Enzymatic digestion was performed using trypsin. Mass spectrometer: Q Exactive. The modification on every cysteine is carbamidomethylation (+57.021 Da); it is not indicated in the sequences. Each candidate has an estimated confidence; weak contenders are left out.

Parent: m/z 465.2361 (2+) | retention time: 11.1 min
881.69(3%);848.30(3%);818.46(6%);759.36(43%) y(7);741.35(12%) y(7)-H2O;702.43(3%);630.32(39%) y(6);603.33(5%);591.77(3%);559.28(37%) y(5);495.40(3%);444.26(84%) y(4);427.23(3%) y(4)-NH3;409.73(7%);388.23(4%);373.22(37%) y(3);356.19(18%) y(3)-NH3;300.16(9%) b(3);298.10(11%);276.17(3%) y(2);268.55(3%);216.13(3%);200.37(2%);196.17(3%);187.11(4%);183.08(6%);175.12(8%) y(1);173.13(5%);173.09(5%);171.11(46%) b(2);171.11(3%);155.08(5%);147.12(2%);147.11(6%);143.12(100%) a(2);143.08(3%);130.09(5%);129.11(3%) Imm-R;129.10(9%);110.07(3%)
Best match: GLEADAPTR [very high, 99%]
Modified residues: none
Monoisotopic mass: 928.4614 Da
Precursor mass error: -4.0 ppm
Intensity explained: 79%
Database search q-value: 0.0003
Neutral mass: 928.458 Da
Stretches of unproven order: G1-L2